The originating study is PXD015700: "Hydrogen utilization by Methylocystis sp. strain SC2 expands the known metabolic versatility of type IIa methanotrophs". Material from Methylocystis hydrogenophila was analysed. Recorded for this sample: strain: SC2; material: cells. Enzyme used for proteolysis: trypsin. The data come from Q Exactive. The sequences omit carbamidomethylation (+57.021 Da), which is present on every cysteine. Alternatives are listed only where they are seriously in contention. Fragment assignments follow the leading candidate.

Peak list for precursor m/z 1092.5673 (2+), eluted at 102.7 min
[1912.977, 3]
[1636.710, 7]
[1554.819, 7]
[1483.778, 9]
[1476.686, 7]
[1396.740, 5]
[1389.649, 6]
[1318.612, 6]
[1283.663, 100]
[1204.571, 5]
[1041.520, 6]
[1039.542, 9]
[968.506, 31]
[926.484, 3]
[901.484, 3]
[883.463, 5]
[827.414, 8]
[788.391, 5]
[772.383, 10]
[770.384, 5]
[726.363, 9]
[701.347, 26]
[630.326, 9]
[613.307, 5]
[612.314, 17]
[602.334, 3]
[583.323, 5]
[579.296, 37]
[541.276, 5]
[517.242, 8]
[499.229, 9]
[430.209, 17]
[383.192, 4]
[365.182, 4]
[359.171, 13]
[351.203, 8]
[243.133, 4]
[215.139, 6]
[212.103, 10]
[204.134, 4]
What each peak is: internal PN 212.103; b4-H2O 351.203; internal PNF 359.171; internal PNFA 430.209; internal PNFAS 517.242; internal PFAPVA 583.323; a6 602.334; b6-H2O 612.314; b6 630.326; y6 701.347; b8-H2O 770.384; y7 772.383; b8 788.391; b9-H2O 883.463; b9 901.484; y9 968.506; y10 1039.542; y12 1283.663; y13 1396.740; y15 1554.819; y18 1912.977
Possible identities: {"SAIPNFASIPFAPVAPEQEAK": "90%"}
Chemical formula: C101H154N24O30
Calculated monoisotopic mass: 2183.1263 Da
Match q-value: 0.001
Precursor neutral mass: 2183.120 Da
Residues the ladder does not order: S1-I3, P4-F6, A7-S8, P10-F11, P13-V14, P16-K21